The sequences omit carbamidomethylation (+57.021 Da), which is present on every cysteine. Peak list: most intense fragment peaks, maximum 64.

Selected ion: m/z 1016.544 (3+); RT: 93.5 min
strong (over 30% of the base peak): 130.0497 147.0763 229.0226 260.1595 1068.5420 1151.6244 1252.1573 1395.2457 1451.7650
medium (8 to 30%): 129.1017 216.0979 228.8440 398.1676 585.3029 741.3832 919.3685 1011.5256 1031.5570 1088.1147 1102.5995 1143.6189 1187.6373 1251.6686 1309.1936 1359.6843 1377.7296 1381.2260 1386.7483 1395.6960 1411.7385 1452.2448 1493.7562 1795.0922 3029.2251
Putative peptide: KEGAAGAGVAQAGPLVDGELLRLQAENTALQ
P(correct): 90%
Modifications: none
Calculated monoisotopic mass: 3046.6047 Da
Share of listed intensity explained: 49%
Bonds covered: 10 of 30
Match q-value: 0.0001
Taxon: Homo sapiens
Order not shown by the fragments: K1-A7, G8-V9, A10-A12, P14-V16, D17-L21, R22-Q24, A25-E26, N27-A29
Annotation: 130.0497: y1-NH3, 147.0763: y1, 216.0979: NT internal, 260.1595: y2, 585.3029: b7, 741.3832: b9, 1011.5256: b12, 1068.5420: b13, 1143.6189: y10, 1151.6244: b24++, 1251.6686: b26++, 1377.7296: b16, 1386.7483: y29-H2O++, 1451.7650: y30-NH3++

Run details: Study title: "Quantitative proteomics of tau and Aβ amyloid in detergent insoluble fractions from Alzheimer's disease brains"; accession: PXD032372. Sample organism: Homo sapiens. Sample details: material: frontal cortex; clinical group: Alzheimer's disease. Digestion protease: Lys-N. These are HCD spectra acquired on Orbitrap Eclipse.